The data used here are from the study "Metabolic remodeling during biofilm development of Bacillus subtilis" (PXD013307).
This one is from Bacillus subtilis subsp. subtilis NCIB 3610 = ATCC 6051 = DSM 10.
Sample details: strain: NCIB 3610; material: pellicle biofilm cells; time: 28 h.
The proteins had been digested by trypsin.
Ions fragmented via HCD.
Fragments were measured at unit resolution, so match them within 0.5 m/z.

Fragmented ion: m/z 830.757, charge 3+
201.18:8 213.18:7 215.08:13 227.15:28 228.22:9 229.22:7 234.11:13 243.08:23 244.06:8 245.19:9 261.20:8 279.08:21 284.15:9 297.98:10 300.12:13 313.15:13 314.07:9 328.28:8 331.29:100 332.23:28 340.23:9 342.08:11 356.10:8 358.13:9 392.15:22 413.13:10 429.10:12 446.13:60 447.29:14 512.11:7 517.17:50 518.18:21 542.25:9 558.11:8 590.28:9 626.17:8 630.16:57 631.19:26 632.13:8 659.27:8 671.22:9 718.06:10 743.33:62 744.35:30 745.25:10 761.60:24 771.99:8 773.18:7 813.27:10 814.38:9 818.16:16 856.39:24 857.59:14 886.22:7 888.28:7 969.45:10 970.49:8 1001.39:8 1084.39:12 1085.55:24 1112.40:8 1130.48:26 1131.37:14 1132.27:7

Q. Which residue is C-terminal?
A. Residue: lysine (K).

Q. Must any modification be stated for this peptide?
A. Modifications to report: none.

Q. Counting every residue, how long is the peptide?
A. 22 residues in total.

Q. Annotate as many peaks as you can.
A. y2 at 234.11, y3 at 331.29, y4 at 446.13, y5 at 517.17, y6 at 630.16, y7 at 743.33, y8 at 856.39, y9 at 969.45, b2 at 243.08, b3 at 356.10, b4 at 413.13, b5 at 542.25, b6 at 671.22, b8 at 886.22, b9 at 1001.39, b10 at 1130.48, b13^2+ at 761.60, y3-18 at 313.15, y4-17 at 429.10, b10-18 at 1112.40, a2 at 215.08, y4 iso1 at 447.29, y5 iso1 at 518.18, y6 iso1 at 631.19, y7 iso1 at 744.35, y8 iso1 at 857.59, b10 iso1 at 1131.37

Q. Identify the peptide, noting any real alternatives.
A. IELGEETNDELYDLLLLADPSK - 0.99

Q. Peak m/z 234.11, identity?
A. For m/z 234.11, the assignment is y2: the last 2 residues (SK), charge 1+.

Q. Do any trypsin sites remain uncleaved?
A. Zero missed sites.